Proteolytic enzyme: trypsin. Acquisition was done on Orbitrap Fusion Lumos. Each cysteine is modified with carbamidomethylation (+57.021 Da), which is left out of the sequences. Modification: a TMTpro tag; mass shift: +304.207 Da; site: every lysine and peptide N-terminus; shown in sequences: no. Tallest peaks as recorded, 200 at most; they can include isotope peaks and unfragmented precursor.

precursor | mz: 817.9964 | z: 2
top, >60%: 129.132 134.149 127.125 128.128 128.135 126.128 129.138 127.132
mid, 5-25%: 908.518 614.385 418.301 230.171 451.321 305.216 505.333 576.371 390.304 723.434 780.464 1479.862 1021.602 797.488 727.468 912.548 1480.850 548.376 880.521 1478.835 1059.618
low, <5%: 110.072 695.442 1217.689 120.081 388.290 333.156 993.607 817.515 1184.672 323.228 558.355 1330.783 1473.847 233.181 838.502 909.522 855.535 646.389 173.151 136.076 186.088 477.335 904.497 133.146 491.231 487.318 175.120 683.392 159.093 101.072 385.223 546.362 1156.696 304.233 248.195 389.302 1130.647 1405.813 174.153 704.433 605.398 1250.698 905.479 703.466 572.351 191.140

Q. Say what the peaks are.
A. immonium Q 101.072; immonium F 120.081; tag reporter 126.128; tag reporter 127.125; tag reporter 127.132; tag reporter 128.128; tag reporter 128.135; tag reporter 129.132; tag reporter 129.138; tag reporter 133.146; tag reporter 134.149; immonium Y 136.076; int(GQ) 186.088; cleaved tag 305.216; int(FGQ) 333.156; a1 390.304; b1 418.301; y1 451.321; a2 477.335; b2-H2O 487.318; b2 505.333; a3 548.376; b3-H2O 558.355; b3 576.371; y2 614.385; a4 695.442; b4 723.434; y3 727.468; b5 780.464; y4-NH3 838.502; y4 855.535; a6 880.521; b6 908.518; b6 isotope 909.522; y5 912.548; a7 993.607; b7 1021.602; y6 1059.618; y7 1130.647; b8 1184.672; y8 1217.689

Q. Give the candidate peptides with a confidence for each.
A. LSAFGQIYK
Estimated confidence: near certain, 99%

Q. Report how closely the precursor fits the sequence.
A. Error in ppm: +5.7 (calculated m/z 817.9917).

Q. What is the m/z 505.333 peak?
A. That's b2 at m/z 505.333, in other words the first 2 residues (LS), charge 1+.